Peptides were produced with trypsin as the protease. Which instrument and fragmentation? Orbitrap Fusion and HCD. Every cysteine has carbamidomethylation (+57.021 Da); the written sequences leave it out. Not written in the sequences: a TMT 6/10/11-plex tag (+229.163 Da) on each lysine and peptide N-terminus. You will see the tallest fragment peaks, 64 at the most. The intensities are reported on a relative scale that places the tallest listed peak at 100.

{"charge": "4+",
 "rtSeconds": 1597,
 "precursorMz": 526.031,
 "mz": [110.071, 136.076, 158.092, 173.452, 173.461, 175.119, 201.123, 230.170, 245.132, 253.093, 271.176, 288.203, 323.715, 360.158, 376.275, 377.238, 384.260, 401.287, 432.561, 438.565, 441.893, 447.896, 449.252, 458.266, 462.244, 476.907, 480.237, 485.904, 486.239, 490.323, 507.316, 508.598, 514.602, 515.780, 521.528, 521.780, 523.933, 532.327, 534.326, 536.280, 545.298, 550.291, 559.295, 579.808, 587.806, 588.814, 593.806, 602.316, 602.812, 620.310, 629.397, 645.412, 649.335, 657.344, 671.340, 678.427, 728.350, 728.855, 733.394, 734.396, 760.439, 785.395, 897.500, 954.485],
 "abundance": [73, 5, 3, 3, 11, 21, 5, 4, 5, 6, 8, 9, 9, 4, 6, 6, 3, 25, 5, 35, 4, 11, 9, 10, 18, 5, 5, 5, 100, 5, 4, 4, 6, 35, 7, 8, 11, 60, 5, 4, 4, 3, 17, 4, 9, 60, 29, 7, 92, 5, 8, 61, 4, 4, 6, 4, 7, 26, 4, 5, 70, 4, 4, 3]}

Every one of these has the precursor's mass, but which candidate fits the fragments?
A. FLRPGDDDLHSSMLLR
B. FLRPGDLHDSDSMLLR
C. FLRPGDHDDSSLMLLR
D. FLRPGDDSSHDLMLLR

Choice D, FLRPGDDSSHDLMLLR.

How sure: 99%
Annotated peaks: immonium H at 110.071; y1-NH3 at 158.092; y1 at 175.119; cleaved tag at 230.170; int. LM at 245.132; int. HD at 253.093; y2-NH3 at 271.176; y2 at 288.203; b3++ at 323.715; int. DLM at 360.158; b1 at 377.238; y3-NH3 at 384.260; y3 at 401.287; b10+++ at 447.896; y7++ at 449.252; b6++ at 458.266; y13+++ at 485.904; b11+++ at 486.239; b2 at 490.323; b7++ at 515.780; parent-H2O++++ at 521.528; parent-NH3++++ at 521.780; b12+++ at 523.933; y4 at 532.327; y9++ at 536.280; b8-H2O++ at 550.291; b8++ at 559.295; b9++ at 602.812; b3-NH3 at 629.397; y5 at 645.412; b10++ at 671.340; y13++ at 728.350; b11++ at 728.855; y6 at 760.439; b12++ at 785.395; y7 at 897.500